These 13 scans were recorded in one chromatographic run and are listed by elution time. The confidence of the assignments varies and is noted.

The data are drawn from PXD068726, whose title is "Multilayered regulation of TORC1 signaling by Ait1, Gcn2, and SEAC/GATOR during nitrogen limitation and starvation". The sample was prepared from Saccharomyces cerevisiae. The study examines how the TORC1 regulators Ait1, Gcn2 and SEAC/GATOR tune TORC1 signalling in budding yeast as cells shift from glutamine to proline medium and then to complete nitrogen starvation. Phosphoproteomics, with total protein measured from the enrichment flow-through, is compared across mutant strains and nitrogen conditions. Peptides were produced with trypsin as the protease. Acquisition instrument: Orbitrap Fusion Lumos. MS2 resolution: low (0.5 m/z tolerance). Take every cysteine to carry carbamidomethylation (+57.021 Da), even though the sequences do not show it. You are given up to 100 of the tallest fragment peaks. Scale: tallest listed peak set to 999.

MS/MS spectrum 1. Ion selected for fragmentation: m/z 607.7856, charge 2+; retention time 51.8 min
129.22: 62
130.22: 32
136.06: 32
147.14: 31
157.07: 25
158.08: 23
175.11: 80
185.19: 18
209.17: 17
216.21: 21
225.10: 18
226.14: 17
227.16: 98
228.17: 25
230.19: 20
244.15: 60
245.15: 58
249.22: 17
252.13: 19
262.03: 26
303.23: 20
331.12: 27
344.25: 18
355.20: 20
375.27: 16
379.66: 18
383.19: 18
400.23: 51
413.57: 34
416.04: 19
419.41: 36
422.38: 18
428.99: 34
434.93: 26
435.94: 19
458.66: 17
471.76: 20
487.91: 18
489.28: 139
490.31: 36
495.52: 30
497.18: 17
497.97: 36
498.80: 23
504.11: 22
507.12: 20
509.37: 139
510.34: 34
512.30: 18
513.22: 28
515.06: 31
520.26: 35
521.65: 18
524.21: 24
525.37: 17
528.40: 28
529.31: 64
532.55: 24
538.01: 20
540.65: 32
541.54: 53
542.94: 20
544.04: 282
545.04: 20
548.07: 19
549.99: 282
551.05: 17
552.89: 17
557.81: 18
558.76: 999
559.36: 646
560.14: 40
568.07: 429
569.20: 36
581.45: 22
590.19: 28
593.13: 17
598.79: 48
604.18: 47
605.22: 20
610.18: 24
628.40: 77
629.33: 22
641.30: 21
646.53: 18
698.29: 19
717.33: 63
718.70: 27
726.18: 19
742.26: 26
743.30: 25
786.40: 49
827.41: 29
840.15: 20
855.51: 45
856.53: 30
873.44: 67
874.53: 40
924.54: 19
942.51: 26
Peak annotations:
- y1+ +R, 175.11
- y4+ +NIS, 489.28
- y6+ +ID, 717.33
- b3+ +SRS, 331.12
- y1-H2O+, 157.07
- y7-H3PO4+, 786.40
- y8-H3PO4+, 873.44
- b2-NH3+, 227.16
- b4-H3PO4+, 400.23
- b5-H3PO4+, 513.22
- b6-H3PO4+, 628.40
- b7-H3PO4+, 742.26
- b8-H3PO4+, 855.51
- b9-H3PO4+, 942.51
- a2+, 216.21
- parent-H3PO4++, 558.76
- y4+ isotope, 490.31
- b6-H3PO4+ isotope, 629.33
- b8-H3PO4+ isotope, 856.53
- y8-H3PO4+ isotope, 874.53
Top hit: SRSS(+79.97)IDNISR
Estimated confidence: 0.95
Other candidates: none found
Modified residues: phosphorylation on S4
Theoretical neutral mass: 1213.5452 Da
Error: +9.4 ppm
Bonds covered: 4 of 9
From protein: Sphingoid long chain base kinase 5 (LCB5, Q06147)

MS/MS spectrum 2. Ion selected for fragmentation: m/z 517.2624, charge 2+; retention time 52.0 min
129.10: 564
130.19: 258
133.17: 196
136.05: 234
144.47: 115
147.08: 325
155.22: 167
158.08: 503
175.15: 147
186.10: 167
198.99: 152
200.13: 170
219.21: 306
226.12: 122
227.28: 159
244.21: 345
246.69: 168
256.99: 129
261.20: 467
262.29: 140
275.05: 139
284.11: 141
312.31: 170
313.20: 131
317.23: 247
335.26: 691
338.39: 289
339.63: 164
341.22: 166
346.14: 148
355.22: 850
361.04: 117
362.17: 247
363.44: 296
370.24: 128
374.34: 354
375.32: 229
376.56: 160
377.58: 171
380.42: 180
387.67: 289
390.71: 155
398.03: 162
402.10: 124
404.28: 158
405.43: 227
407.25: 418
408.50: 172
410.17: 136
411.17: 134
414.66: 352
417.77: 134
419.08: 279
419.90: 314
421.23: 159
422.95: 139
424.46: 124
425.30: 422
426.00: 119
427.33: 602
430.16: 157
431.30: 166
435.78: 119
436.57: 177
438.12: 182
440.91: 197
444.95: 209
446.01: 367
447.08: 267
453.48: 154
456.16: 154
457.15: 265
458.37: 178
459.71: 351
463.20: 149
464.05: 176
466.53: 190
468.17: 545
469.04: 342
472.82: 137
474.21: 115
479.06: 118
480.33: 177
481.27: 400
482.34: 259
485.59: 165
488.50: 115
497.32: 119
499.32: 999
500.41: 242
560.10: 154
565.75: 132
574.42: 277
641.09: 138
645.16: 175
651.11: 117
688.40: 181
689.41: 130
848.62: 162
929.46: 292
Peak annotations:
- y1+ +K, 147.08
- y2+ +N, 261.20
- y3+ +I, 374.34
- y4++ +I, 244.21
- y5+ +S, 574.42
- y6+ +N, 688.40
- y7+ +C, 848.62
- b2+ +NA, 186.10
- b3+ +C, 346.14
- y1-H2O+, 129.10
- a2+, 158.08
Top hit: NACNSIINK
Estimated confidence: 0.90
Other candidates: none found
Modified residues: only the fixed ones
Theoretical neutral mass: 1032.5022 Da
Error: +7.8 ppm
Bonds covered: 7 of 8
From protein: DNA-directed RNA polymerase II subunit RPB11 (RPB11, P38902)

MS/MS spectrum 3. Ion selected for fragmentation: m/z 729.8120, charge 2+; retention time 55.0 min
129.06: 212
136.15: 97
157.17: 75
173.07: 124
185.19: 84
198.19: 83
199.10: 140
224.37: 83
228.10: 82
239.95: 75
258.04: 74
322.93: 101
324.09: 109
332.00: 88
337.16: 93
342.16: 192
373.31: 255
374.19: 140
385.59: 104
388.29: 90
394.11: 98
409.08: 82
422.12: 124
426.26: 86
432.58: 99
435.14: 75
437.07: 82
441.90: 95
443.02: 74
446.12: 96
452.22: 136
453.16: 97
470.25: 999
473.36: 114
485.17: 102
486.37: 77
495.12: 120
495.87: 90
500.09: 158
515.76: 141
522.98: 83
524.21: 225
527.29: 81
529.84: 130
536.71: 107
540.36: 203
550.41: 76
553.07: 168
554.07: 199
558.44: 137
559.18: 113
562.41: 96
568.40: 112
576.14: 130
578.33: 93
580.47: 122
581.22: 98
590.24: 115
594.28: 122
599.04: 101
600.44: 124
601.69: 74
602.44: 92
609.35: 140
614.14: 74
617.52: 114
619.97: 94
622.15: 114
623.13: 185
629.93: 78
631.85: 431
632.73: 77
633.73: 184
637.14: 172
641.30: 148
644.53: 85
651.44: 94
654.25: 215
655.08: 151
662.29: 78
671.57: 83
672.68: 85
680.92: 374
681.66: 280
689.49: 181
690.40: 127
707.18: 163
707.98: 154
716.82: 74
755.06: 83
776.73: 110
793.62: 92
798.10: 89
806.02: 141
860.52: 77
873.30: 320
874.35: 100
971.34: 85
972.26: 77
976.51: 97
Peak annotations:
- y3+ +PEK, 373.31
- y4+ +P, 470.25
- y6+ +PS, 654.25
- b3+ +S(+79.97)IR, 437.07
- b4+ +S, 524.21
- y1-H2O+, 129.06
- y2-H2O+, 258.04
- b4-H3PO4+, 426.26
- b5-H3PO4+, 540.36
- b6-H3PO4+, 707.18
- b8-H2O+, 971.34
- a3+, 409.08
- parent-H3PO4++, 680.92
Top hit: S(+79.97)IRSNS(+79.97)PSPPEK
Estimated confidence: 0.45
Other candidates: SIRS(+79.97)NS(+79.97)PSPPEK [0.30]; none of these [0.25]

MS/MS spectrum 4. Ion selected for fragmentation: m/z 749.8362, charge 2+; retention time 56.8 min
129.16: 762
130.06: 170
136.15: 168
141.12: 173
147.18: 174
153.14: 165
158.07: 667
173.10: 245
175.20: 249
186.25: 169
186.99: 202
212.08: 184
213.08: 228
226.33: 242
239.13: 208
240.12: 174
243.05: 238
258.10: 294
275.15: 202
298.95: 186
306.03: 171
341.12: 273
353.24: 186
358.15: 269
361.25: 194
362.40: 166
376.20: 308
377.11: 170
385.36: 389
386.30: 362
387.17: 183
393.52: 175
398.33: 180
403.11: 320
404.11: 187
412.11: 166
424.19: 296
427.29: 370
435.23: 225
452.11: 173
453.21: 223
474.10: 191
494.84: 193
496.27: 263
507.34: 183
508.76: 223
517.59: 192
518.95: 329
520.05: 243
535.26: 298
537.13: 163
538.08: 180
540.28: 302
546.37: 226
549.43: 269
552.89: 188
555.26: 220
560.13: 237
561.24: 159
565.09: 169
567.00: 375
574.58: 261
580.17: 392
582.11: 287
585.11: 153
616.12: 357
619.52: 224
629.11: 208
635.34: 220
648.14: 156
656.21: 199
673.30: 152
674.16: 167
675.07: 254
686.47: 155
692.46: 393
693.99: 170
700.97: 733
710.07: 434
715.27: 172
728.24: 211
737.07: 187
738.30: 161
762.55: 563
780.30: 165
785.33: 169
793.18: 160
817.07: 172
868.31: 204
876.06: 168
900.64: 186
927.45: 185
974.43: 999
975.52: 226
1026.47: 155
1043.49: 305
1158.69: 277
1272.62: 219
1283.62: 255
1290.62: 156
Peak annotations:
- y1+ +R, 175.20
- y3+ +SV, 361.25
- y7+, 762.55
- y9+ +PD, 974.43
- b2+ +KN, 243.05
- b3+ +D, 358.15
- b6+ +S(+79.97)PD, 737.07
- y10-H3PO4+, 1043.49
- y12-H3PO4+, 1272.62
- b3-NH3+, 341.12
- b4-H3PO4+, 427.29
- b9-H3PO4+, 927.45
- parent-H3PO4++, 700.97
- y9+ isotope, 975.52
Top hit: KNDS(+79.97)PDSNSISVR
Estimated confidence: 0.98
Other candidates: none found
Modified residues: phosphorylation on S4
Theoretical neutral mass: 1497.6461 Da
Error: +7.9 ppm
Bonds covered: 6 of 12
From protein: Protein TRI1 (TRI1, Q05024)

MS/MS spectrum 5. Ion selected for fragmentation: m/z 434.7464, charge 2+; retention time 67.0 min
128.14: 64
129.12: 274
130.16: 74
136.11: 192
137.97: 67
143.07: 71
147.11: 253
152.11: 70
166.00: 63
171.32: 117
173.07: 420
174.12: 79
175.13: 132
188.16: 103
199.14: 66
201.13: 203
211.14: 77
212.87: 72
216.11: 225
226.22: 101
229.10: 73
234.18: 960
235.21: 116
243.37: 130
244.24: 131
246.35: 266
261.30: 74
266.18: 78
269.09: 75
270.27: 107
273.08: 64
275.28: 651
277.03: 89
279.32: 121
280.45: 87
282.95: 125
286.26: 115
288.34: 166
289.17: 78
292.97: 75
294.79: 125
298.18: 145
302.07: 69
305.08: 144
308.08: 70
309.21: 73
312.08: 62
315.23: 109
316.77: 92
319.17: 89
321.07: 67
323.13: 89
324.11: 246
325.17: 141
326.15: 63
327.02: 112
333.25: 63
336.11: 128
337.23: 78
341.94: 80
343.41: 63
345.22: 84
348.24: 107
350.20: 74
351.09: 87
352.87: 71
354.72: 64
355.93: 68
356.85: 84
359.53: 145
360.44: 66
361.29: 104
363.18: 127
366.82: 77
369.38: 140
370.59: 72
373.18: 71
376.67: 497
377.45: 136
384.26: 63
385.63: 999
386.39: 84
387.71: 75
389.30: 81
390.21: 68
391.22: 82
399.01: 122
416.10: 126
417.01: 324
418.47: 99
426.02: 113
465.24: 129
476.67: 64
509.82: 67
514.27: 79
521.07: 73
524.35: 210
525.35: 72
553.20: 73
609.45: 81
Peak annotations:
- y1+ +K, 147.11
- y2+ +K, 275.28
- y3+ +T, 376.67
- b2+ +EI, 243.37
- parent-H2O++, 426.02
- immonium Y, 136.11
Top hit: EIYSTKK
Estimated confidence: 0.30
Other candidates: none of these [0.70]

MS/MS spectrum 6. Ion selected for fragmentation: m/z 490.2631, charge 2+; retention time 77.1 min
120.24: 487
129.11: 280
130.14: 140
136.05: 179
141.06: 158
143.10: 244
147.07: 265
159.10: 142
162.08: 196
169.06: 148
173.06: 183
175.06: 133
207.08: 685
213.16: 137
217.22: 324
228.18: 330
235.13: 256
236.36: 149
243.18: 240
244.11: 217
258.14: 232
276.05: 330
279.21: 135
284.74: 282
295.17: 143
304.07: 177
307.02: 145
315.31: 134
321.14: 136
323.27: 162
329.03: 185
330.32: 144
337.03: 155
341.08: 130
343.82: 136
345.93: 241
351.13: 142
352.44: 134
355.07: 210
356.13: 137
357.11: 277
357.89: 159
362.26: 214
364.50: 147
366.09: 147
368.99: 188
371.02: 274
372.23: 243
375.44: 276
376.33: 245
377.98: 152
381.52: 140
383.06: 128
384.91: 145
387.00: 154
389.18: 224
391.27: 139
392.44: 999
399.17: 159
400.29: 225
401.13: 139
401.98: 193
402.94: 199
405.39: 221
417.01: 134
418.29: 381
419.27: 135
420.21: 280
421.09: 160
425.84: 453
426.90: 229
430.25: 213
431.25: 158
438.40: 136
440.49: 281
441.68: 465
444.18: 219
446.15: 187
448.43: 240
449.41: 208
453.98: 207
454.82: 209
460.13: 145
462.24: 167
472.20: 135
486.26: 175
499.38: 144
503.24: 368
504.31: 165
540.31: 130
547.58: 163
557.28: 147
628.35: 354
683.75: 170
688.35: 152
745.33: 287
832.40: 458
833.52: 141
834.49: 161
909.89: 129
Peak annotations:
- y1+ +K, 147.07
- y2+ +E, 276.05
- y3+ +I, 389.18
- y4+ +N, 503.24
- y6+ +EI, 745.33
- y7+ +S, 832.40
- b2+ +FS, 235.13
- y1-H2O+, 129.11
- y2-H2O+, 258.14
- y4-NH3+, 486.26
- a2+, 207.08
- y4+ isotope, 504.31
- y7+ isotope, 833.52
Top hit: FSEINIEK
Estimated confidence: 0.95
Other candidates: none found
Modified residues: none
Theoretical neutral mass: 978.5022 Da
Error: +9.6 ppm
Bonds covered: 6 of 7
From protein: Sulfite reductase [NADPH] flavoprotein component (MET10, P39692)

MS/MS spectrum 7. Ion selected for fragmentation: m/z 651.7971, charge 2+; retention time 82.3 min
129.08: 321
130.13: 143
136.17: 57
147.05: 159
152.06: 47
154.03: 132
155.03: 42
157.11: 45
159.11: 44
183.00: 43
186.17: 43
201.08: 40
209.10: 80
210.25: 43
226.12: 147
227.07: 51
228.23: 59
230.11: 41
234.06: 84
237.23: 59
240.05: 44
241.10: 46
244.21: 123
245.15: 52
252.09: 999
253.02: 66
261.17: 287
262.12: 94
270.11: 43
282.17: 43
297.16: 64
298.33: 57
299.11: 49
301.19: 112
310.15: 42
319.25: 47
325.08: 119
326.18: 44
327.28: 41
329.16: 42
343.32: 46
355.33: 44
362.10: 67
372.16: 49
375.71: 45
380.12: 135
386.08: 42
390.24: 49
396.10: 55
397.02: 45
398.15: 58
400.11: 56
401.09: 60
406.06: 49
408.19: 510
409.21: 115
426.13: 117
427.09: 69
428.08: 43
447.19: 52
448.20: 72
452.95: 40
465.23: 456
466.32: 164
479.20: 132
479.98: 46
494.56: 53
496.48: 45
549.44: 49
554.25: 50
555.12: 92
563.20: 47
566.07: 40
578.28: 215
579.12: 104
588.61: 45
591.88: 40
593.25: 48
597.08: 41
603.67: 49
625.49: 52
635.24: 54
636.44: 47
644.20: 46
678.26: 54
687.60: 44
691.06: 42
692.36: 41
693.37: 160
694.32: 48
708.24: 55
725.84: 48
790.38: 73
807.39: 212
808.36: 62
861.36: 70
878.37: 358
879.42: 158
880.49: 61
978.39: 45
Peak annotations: none made
Top hit: unidentified

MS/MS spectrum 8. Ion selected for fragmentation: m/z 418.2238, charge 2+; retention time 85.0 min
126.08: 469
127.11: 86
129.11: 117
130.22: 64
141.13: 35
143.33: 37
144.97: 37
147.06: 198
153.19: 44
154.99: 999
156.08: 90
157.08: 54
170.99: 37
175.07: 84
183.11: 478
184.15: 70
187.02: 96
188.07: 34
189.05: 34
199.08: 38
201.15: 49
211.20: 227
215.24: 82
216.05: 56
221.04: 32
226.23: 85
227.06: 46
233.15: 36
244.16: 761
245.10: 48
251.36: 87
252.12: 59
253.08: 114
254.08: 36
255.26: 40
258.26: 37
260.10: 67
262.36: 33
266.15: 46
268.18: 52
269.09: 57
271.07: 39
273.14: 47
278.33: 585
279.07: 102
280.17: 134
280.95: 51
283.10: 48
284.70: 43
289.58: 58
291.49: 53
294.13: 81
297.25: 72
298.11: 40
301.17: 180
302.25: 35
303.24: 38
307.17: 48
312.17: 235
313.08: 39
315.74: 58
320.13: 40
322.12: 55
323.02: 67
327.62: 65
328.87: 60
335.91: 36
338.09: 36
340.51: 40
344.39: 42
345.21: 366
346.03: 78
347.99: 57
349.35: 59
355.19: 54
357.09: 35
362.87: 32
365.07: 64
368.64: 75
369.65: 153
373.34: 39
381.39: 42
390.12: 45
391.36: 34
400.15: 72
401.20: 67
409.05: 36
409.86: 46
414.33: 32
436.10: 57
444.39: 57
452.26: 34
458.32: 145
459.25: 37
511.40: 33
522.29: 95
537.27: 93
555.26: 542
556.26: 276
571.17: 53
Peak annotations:
- y1+ +K, 147.06
- y2+ +P, 244.16
- y3+ +T, 345.21
- y4+ +L, 458.32
- y5+ +P, 555.26
- y5++, 278.33
- y1-H2O+, 129.11
- y2-H2O+, 226.23
- b2-H3PO4+, 183.11
- b3-H3PO4+, 280.17
- a2+, 253.08
- y4+ isotope, 459.25
Top hit: VT(+79.97)PLTPK
Estimated confidence: 0.50
Other candidates: S(+79.97)LPITPK [0.40]

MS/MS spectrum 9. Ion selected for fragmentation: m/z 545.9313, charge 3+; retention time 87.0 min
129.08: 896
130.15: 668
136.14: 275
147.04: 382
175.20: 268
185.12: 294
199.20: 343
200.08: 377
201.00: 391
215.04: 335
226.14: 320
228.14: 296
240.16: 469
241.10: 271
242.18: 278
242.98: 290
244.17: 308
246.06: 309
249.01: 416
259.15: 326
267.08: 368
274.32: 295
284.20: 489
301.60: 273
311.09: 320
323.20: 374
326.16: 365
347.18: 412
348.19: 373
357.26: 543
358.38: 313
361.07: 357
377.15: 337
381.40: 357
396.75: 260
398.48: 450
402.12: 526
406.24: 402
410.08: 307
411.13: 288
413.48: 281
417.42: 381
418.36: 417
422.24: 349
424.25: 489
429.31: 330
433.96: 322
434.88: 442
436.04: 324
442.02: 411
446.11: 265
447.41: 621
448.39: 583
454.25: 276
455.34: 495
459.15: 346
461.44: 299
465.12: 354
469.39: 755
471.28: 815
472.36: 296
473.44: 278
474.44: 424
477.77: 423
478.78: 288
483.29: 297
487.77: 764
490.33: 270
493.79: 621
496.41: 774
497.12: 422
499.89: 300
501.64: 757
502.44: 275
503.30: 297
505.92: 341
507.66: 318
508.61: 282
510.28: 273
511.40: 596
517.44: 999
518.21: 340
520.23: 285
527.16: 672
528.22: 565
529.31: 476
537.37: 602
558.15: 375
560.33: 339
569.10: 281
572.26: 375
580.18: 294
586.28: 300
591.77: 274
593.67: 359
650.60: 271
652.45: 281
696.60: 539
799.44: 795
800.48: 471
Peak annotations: none made
Top hit: no peptide assigned

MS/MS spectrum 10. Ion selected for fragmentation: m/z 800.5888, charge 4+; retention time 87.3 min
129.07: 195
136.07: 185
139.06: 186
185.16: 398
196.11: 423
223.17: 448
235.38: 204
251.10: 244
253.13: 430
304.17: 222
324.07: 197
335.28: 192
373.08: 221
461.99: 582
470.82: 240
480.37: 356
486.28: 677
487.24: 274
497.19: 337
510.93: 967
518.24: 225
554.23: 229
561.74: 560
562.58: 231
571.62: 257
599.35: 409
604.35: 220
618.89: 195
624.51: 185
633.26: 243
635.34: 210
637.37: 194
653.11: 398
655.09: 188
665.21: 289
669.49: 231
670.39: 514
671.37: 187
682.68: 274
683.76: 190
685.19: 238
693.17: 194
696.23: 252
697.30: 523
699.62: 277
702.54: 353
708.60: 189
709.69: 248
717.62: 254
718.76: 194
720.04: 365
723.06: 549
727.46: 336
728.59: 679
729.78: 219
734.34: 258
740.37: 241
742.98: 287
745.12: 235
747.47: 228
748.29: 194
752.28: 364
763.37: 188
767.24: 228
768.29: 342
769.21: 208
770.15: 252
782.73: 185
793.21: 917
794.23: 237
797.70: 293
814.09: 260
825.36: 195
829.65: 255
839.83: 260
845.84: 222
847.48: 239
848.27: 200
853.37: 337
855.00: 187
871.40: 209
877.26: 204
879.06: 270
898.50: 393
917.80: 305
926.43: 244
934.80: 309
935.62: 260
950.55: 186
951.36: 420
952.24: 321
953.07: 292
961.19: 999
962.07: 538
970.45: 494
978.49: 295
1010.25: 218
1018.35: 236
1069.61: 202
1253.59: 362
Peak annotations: none made
Top hit: not identified

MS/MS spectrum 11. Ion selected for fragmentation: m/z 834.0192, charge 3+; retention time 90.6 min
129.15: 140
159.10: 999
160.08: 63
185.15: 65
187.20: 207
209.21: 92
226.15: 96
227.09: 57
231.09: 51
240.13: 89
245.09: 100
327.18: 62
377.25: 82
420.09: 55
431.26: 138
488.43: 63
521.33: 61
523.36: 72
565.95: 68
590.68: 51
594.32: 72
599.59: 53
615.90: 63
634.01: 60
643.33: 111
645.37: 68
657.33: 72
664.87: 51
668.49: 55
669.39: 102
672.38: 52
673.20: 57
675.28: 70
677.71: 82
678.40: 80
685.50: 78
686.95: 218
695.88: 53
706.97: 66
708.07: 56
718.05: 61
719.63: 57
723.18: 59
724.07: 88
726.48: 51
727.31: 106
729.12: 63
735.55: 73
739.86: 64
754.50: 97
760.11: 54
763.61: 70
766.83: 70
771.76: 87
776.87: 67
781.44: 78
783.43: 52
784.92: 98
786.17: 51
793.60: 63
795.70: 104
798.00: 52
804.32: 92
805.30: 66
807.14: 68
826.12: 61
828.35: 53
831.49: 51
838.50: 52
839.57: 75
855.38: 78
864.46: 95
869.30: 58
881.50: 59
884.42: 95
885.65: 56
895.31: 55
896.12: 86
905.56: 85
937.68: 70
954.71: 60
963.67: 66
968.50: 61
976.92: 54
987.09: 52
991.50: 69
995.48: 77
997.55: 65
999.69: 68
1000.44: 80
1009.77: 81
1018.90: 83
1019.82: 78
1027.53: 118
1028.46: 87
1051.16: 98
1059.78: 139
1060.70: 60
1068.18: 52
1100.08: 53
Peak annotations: none made
Top hit: no confident match

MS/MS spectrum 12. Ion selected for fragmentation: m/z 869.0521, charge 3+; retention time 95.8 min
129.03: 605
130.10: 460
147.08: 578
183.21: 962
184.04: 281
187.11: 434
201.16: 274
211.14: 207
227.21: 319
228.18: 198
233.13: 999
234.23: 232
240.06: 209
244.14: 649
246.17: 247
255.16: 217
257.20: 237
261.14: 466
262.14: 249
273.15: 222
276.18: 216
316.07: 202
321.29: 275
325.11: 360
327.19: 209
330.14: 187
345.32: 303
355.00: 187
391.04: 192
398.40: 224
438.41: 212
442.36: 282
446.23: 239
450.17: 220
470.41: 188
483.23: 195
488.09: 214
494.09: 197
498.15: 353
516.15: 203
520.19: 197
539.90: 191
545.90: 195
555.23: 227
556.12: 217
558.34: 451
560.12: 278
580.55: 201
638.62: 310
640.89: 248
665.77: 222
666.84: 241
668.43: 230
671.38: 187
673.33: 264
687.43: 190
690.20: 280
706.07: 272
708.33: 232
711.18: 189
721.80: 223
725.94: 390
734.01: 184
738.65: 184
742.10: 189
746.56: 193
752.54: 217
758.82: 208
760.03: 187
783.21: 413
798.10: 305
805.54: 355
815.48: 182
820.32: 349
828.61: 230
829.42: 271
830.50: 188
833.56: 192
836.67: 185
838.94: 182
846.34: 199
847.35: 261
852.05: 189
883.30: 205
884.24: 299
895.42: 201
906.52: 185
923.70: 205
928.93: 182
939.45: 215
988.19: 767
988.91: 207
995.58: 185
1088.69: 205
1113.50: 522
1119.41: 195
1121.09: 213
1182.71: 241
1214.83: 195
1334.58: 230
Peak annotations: none made
Top hit: unidentified

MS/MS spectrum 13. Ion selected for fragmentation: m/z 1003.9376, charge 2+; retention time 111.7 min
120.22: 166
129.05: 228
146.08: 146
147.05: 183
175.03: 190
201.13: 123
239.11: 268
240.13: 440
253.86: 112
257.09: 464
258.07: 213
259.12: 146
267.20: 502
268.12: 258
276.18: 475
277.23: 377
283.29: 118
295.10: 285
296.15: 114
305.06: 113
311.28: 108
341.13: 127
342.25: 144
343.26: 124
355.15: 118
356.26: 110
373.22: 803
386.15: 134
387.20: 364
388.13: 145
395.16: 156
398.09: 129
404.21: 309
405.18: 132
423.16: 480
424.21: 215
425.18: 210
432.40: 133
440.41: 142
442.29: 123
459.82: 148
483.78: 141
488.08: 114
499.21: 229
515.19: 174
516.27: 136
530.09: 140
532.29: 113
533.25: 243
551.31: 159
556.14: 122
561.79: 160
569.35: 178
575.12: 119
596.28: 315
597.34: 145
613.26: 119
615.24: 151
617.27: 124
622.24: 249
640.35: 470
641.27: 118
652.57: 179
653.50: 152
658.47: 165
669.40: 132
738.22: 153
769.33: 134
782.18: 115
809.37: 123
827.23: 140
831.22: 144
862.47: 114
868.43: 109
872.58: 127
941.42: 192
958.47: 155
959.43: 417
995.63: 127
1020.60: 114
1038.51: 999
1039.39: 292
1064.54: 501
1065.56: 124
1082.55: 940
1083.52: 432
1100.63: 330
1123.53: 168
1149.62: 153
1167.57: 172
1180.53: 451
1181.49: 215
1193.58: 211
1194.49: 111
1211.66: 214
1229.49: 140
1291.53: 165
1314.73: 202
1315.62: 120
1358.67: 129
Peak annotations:
- y1+ +R, 175.03
- y2+ +T, 276.18
- y3+ +P, 373.22
- y5+ +TS(+79.97), 641.27
- y6+ +P, 738.22
- y10+, 1180.53
- b2+ +FF, 295.10
- b3+ +Q, 423.16
- b4+ +Q, 551.31
- y4-H3PO4+, 442.29
- y6-H3PO4+, 640.35
- y7-H3PO4+, 769.33
- y10-H3PO4+, 1082.55
- y11-H3PO4+, 1211.66
- y11-H2O+, 1291.53
- y12-H3PO4+, 1358.67
- b4-H2O+, 533.25
- b6-H2O+, 809.37
- a2+, 267.20
- a3+, 395.16
- y10+ isotope, 1181.49
Top hit: FFQQFEPSEEPTS(+79.97)PTR
Estimated confidence: 0.75
Other candidates: FFQQFEPSEEPT(+79.97)SPTR [0.20]
From protein: Factor interacting with REF2 (FIR1, P40020)